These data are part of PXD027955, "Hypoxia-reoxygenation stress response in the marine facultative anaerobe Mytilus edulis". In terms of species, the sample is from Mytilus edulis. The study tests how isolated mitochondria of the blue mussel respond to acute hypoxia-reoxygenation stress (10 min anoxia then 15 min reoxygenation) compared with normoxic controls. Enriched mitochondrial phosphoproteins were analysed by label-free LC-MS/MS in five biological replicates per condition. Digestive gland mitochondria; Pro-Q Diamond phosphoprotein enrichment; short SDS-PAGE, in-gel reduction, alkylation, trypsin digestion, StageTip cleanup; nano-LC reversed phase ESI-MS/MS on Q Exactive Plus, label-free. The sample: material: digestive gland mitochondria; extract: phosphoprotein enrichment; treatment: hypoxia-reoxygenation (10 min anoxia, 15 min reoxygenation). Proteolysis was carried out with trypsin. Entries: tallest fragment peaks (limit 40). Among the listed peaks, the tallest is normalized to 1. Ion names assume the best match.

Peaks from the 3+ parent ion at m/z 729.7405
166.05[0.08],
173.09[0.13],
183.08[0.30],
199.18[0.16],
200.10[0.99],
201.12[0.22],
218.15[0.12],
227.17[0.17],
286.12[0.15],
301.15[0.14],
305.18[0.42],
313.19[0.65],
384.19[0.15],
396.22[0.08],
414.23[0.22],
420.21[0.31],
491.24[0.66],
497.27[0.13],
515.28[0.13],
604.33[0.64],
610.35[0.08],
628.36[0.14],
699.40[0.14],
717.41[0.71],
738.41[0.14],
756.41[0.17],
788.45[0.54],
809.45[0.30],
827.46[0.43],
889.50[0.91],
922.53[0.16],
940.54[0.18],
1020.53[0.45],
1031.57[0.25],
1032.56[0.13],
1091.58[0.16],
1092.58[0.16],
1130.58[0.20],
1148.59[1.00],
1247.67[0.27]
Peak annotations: internal-TA at 173.09; b2-NH3 at 183.08; internal-LL-CO at 199.18; b2 at 200.10; y2-NH3 at 201.12; y2 at 218.15; internal-LL at 227.17; internal-ATGA at 301.15; y3 at 305.18; b3 at 313.19; y4 at 420.21; y5 at 491.24; y6 at 604.33; b7 at 699.40; y7 at 717.41; b8-H2O at 738.41; b8 at 756.41; y8 at 788.45; b9-H2O at 809.45; b9 at 827.46; y9 at 889.50; b10-H2O at 922.53; b10 at 940.54; y10 at 1020.53; y11 at 1091.58; y11 iso1 at 1092.58; y12-H2O at 1130.58; y12 at 1148.59; y13 at 1247.67
Likeliest peptide: AQLLTATGALVGAMTALLADSAK
Confidence: very high, 98%
Other candidates: none
PTMs: none; Elemental formula: C95H167N25O31S; Calculated mass: 2186.1981 Da; Explained intensity: 88%; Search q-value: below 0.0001; From protein: SLC39A13 (MEDL_54145, A0A8S3UEK4); Protein positions: 236-258; Protein's organism: Mytilus edulis; Measured neutral mass: 2186.200 Da; Residues the ladder does not order: A1-Q2, L4-T7, A22-K23